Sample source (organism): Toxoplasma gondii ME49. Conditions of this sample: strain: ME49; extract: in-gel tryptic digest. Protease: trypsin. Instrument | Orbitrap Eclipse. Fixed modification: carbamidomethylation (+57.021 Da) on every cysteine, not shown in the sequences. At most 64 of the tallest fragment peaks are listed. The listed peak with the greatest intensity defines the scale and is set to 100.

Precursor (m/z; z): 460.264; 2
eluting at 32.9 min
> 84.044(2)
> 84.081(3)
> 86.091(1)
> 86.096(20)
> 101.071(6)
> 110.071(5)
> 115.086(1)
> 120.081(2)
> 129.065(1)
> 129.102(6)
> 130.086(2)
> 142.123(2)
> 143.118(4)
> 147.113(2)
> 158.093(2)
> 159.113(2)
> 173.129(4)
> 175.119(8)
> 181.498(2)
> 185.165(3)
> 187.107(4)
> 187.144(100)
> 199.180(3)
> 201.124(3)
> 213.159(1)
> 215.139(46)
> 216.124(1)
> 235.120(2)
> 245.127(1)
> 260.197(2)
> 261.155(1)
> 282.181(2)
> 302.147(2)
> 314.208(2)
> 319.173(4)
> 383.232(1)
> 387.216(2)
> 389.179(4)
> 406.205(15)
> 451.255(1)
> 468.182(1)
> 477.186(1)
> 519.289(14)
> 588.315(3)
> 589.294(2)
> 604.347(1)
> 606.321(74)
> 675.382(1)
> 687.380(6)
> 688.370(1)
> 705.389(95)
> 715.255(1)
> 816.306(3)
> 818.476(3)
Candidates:
* TLVSLSGSR - confident
Modifications: none; Chemical formula: C38H70N12O14; Calculated mass: 918.5134 Da; Bonds covered: 7 of 8; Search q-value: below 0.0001; Protein: Prohibitin (TGME49_233100, A0A125YWW4); Position in protein: 81-89; Species: Toxoplasma gondii; Measured neutral mass: 918.513 Da
Assignments:
imm(L/I)	86.096
y1-NH3+	158.093
internal-VS-CO	159.113
internal-SL-CO	173.129
y1+	175.119
internal-LV-CO	185.165
internal-VS	187.107
a2+	187.144
internal-SL	201.124
internal-LV	213.159
b2+	215.139
y2-NH3+	245.127
y3-NH3+	302.147
b3+	314.208
y3+	319.173
b4-H2O+	383.232
y4-NH3+	389.179
y4+	406.205
parent-H2O++	451.255
y5+	519.289
y6-H2O+	588.315
y6-NH3+	589.294
y6+	606.321
y7-H2O+	687.380
y7-NH3+	688.370
y7+	705.389
y8+	818.476